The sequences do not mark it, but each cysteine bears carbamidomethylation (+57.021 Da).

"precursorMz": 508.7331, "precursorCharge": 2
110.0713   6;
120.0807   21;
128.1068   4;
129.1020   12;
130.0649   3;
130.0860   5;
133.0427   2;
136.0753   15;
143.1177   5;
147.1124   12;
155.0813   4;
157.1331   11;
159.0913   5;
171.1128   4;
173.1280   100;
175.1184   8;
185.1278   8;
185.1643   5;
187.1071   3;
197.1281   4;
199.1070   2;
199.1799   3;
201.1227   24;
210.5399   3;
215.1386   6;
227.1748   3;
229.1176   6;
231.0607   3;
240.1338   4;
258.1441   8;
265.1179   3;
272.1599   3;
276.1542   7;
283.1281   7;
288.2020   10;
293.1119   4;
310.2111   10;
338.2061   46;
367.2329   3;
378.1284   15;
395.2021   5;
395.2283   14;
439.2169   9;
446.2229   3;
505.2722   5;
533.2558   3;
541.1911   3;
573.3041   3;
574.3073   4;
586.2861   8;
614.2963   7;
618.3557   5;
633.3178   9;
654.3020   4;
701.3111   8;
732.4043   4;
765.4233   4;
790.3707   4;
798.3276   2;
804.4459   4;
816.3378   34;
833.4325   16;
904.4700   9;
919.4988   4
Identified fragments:
120.0807: imm. F
129.1020: y(1)-H2O
130.0860: y(1)-NH3
136.0753: imm. Y
147.1124: y(1)
173.1280: a(2)
201.1227: b(2)
229.1176: int(LD)
231.0607: int(DD)
258.1441: y(2)-H2O
265.1179: int(YE-CO)
276.1542: y(2)
293.1119: int(YE)
378.1284: int(DDF)
439.2169: y(3)
541.1911: int(DDFY)
586.2861: y(4)
701.3111: y(5)
798.3276: y(6)-H2O
816.3378: y(6)
Candidate peptides:
#1 SLDDFYEK (high)
Elemental formula: C46H65N9O17
Monoisotopic mass: 1015.4498 Da
Precursor mass error: +1.8 ppm
Bonds covered: 6 of 7
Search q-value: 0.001
Precursor neutral mass: 1015.452 Da

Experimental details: Sample: Actinia fragacea. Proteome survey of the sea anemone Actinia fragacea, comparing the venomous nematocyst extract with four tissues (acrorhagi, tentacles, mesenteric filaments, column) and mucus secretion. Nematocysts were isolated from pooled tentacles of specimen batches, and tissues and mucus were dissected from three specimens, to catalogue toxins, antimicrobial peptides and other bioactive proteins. The sample: material: nematocysts; extract: SDT buffer protein extract, trypsin digest. The protease used was trypsin. Spectra from Q Exactive HF.